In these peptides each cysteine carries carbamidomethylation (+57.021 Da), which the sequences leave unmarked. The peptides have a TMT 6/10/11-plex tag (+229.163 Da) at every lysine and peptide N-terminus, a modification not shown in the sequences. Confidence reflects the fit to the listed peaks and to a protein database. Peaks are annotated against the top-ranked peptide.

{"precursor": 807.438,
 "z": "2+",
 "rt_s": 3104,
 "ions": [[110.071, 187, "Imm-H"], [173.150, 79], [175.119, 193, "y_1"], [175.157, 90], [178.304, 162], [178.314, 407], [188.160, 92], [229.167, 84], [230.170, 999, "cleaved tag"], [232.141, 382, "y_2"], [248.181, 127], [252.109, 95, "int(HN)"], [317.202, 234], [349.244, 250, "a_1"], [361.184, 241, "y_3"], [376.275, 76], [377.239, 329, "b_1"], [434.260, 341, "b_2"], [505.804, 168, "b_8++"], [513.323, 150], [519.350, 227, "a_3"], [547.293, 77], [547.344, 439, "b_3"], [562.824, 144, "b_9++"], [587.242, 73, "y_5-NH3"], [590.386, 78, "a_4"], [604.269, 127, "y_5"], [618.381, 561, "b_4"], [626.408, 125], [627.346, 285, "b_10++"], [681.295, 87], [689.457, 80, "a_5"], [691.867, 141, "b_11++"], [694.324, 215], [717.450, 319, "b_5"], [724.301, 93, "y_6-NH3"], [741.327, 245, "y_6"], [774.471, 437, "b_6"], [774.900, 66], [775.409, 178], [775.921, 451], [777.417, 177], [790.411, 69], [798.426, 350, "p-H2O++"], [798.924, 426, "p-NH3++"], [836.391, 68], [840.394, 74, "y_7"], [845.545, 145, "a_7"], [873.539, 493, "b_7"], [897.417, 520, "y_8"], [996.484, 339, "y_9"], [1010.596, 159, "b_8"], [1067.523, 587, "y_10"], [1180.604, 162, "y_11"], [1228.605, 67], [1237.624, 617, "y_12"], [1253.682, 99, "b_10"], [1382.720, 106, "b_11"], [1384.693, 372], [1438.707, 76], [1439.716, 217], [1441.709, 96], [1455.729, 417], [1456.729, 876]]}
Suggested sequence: FGLAVGVHNEEGR
Assignment confidence: 99%
Modifications: only the fixed ones; Matched intensity: 67%; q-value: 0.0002

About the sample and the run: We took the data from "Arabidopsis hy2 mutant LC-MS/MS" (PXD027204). Species: Arabidopsis thaliana. The sample: strain: Col-4; material: seedlings; genotype: wild type; medium: half-strength Murashige and Skoog, 1% sucrose, agar; fraction: 5. Cleaved with trypsin. Instrument: Orbitrap Fusion Lumos, HCD.